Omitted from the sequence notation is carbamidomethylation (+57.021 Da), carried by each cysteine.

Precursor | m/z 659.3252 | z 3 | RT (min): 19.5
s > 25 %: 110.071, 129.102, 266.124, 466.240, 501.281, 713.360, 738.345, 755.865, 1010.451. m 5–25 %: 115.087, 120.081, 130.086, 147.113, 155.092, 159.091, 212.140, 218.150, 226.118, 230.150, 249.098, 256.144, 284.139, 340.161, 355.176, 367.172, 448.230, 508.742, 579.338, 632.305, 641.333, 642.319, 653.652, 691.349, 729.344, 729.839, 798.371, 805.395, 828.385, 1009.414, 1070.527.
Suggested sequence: HQTVPQNTGGKN(+0.98)PDPWAK, secure, 99%
Calculated mass: 1974.9548 Da | Precursor error: -0.5 ppm | Bonds covered: 11 of 17 | Protein match: Serotransferrin (TF, P02787) | Position in protein: 554-571
Matched peaks: immonium H (110.071); y1-H2O (129.102); y1-NH3 (130.086); y1 (147.113); immonium W (159.091); y2 (218.150); int PQ (226.118); b2-NH3 (249.098); int PW-CO (256.144); b2 (266.124); int PW (284.139); int PQN (340.161); int PWA (355.176); b3 (367.172); b4-H2O (448.230); b4 (466.240); y4 (501.281); b12++ (632.305); prec-NH3+++ (653.652); b6 (691.349); y6 (713.360); b14-H2O++ (729.344); b14-NH3++ (729.839); b14++ (738.345); y14++ (755.865); b7 (805.395); y7 (828.385); y10 (1070.527)

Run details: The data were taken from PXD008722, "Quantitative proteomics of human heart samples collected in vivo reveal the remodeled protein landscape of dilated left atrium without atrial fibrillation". The sample derives from Homo sapiens. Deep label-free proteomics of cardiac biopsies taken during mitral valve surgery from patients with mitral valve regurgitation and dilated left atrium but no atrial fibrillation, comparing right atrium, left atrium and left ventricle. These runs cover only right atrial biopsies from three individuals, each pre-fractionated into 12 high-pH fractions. Experimental condition: material: right atrium biopsy; clinical group: mitral valve regurgitation; fraction: 9. The digest was prepared with trypsin. Setup: Q Exactive, HCD.